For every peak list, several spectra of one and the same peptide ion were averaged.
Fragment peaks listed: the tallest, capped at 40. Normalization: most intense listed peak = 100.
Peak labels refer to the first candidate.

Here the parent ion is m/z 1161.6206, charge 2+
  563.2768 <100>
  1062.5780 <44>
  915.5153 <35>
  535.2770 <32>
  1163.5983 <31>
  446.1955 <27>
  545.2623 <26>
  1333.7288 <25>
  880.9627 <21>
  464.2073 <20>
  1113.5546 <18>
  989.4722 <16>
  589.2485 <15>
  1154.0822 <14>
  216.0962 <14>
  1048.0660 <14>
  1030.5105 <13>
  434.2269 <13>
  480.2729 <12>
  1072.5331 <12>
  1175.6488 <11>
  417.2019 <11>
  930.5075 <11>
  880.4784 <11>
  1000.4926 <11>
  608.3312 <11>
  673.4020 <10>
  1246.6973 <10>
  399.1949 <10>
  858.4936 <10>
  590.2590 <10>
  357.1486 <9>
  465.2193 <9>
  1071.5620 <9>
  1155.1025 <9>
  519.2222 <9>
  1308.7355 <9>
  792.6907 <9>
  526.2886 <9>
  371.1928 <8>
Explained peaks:
- y6, 673.4020
- y8, 858.4936
- y9, 915.5153
- y10, 1062.5780
- y11, 1175.6488
- y12, 1246.6973
- y13, 1333.7288
- y17^2+, 880.4784
- b4, 464.2073
- b5, 563.2768
- b9, 989.4722
- b4-18, 446.1955
- b5-18, 545.2623
- a5, 535.2770
- internal-QS, 216.0962
Best match: TQSFVPSELSAIFGGQLQSVVK [very likely]
PTMs: none; Formula: C105H168N26O33; Theoretical neutral mass: 2321.2267 Da; Share of listed intensity explained: 56%; Bond coverage: 9 of 21

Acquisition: Source species: Zea mays. The fragmentation method was CID.